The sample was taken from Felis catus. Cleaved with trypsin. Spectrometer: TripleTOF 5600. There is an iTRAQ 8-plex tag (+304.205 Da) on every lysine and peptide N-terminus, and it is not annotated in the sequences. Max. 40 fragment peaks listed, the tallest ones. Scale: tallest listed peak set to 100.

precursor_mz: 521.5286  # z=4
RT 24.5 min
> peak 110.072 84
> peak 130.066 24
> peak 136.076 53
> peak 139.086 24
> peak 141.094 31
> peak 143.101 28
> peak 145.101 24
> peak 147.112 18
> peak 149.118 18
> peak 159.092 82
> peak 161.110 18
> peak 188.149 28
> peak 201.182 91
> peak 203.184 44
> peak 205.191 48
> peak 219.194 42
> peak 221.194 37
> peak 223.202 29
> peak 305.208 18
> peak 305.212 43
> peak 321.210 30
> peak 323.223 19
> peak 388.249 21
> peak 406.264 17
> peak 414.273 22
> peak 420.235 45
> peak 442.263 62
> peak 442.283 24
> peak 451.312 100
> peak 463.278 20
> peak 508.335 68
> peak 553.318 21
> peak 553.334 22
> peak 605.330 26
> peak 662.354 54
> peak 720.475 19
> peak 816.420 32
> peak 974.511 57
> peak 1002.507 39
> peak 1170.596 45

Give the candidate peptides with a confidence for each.
#1 HYGPGWVSMANAGK (0.99)

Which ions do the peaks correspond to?
y1 at 451.312, imm(H) at 110.072, imm(W) at 159.092, y2 at 508.335, b1 at 442.263, a6 at 974.511, b3 at 662.354, imm(Y) at 136.076, b8-H2O at 1170.596, b6 at 1002.507, b5 at 816.420, b2 at 605.330, a1 at 414.273, cleaved tag at 305.208

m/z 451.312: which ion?
The ion observed at m/z 451.312 is y1. It represents the last residue (K), charge 1+.

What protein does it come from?
Peptidyl-prolyl cis-trans isomerase (PPIB, A0ABI8A4M7), residues 132 to 145.